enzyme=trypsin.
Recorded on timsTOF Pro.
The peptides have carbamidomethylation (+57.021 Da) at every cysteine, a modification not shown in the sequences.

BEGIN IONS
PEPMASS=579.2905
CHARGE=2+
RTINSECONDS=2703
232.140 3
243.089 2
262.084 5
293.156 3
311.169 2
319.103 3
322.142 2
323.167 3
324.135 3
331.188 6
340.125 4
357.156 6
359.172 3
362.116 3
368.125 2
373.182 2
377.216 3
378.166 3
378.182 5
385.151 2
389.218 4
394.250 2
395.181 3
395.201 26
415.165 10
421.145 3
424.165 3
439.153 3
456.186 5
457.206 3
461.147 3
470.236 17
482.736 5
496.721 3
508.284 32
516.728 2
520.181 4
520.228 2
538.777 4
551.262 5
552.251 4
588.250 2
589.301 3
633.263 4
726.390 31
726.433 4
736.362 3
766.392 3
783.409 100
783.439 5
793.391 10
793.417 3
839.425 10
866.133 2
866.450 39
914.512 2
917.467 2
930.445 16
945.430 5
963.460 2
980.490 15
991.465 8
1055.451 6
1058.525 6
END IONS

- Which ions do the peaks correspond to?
  - 232.14: y2
- 395.20: y3
- 508.28: y4
- 726.39: y6
- 783.41: y7
- 930.45: y8
- 866.45: y8-CH4SO
- 980.49: y9-CH4SO
- 311.17: b3-CH4SO
- 357.16: b3-H2O
- 415.17: b4-NH3
- 633.26: b6-NH3
- 262.08: int(NM[Oxidation])
- 319.10: int(NM[Oxidation]G)
- 389.22: int(GFAI)

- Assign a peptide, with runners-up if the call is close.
  LNM[Oxidation]GFAIYGR, firm

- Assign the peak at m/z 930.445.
  m/z 930.445 is assigned as y8, that is, the last 8 residues (MGFAIYGR), charge 1+.

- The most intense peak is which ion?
  That peak, m/z 783.409, is y7: the last 7 residues (GFAIYGR), charge 1+.